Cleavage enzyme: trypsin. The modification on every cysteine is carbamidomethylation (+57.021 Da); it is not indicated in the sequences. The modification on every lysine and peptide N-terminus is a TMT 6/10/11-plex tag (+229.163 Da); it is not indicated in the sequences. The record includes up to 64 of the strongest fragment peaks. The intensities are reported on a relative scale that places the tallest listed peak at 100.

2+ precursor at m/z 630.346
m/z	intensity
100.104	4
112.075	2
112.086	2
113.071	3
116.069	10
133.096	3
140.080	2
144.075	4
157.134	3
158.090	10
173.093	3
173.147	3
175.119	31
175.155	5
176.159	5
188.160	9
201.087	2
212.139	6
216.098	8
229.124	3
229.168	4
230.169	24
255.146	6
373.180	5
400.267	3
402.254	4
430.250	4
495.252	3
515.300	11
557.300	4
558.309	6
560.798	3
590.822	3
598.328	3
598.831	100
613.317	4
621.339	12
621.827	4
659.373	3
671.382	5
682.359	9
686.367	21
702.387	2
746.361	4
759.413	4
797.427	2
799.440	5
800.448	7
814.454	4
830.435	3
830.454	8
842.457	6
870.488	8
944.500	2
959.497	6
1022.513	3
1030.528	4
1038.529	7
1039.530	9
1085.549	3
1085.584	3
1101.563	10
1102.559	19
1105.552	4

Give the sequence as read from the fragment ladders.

Neutral precursor mass: 1258.677 Da, from m/z 630.346 at charge 2+.

y series, read from the C-terminus, starting from water plus a proton (19.018):
y1 175.119: +156.101 = R
y? 702.387: +527.268 = an unread stretch
y? 759.413: +57.026 = G
y? 830.454: +71.041 = A
y? 959.497: +129.043 = E
Between the last y ion and the whole peptide (MH+): 300.19 = A with the terminal +229.16

b series | from N-terminus | start H+ (1.007):
b2 430.250: +429.243 = a gap, perhaps A + E, after taking off the terminal +229.16
b? 558.309: +128.059 = a gap, perhaps Q, or A + G
b? 686.367: +128.058 = Q
b? 799.440: +113.073 = L/I
b? 870.488: +71.048 = A
b? 1085.584: +215.096 = a gap, perhaps N + T, or Q + S
Delta (MH+ - H2O - last b): 156.09 = R

Reading, N- to C-terminus: AEAGQLA[gap 215.096]R (unresolved stretches are given as masses). I and L are not distinguished.

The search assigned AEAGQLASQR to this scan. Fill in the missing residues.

- SQ: calculated 215.091, observed 215.096
Calculated mass 1258.683 Da; observed 1258.677 Da.

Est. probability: 0.99
Interpreted peaks:
  175.119 y1
  230.169 intact tag
  686.367 b5
  621.339 parent-H2O++
  158.090 y1-NH3
  870.488 b7
  830.454 y8
  558.309 b4
  959.497 y9
  799.440 b6
  373.180 y3-NH3
  430.250 b2
  402.254 a2
  759.413 y7
  557.300 y5-NH3
  621.827 parent-NH3++
  1085.584 b9
  702.387 y6
  112.086 R-NH3 immonium